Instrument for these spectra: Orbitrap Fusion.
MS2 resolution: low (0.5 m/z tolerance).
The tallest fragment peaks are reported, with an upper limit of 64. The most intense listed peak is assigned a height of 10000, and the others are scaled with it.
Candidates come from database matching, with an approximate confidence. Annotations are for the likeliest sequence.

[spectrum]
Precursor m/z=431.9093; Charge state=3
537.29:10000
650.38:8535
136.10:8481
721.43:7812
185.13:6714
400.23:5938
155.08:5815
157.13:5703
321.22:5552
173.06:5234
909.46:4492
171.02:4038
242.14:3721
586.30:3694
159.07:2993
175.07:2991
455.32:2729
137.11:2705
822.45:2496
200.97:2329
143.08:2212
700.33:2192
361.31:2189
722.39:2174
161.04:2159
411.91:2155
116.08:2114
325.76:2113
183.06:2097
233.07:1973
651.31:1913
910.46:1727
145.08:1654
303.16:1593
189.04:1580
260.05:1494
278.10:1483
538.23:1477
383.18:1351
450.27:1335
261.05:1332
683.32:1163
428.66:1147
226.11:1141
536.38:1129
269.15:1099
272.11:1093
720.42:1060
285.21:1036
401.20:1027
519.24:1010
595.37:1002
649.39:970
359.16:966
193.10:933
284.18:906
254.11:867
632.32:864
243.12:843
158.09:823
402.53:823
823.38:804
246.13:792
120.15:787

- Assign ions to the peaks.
  185.13 y1, 321.22 y2, 450.27 y3, 537.29 y4, 650.38 y5, 325.76 y5^2, 721.43 y6, 361.31 y6^2, 822.45 y7, 411.91 y7^2, 909.46 y8, 455.32 y8^2, 200.97 b2, 272.11 b3, 303.16 y2-18, 519.24 y4-18, 632.32 y5-18, 183.06 b2-18, 254.11 b3-18, 278.10 b6-18^2, 173.06 a2, 538.23 y4 M+1, 651.31 y5 M+1, 722.39 y6 M+1, 823.38 y7 M+1, 910.46 y8 M+1

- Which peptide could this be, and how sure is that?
  #1 EAALSTALSEK[Label:13C(6)15N(2)]R[Label:13C(6)15N(4)], 99%

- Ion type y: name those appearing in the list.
  y1, y2, y3, y4, y5, y6, y7 and y8.

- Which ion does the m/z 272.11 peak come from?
  At m/z 272.11 the ion is b3, which denotes the first 3 residues (EAA), charge 1+.

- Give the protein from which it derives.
  Prelamin-A/C (LMNA, P02545), residues 145 to 156.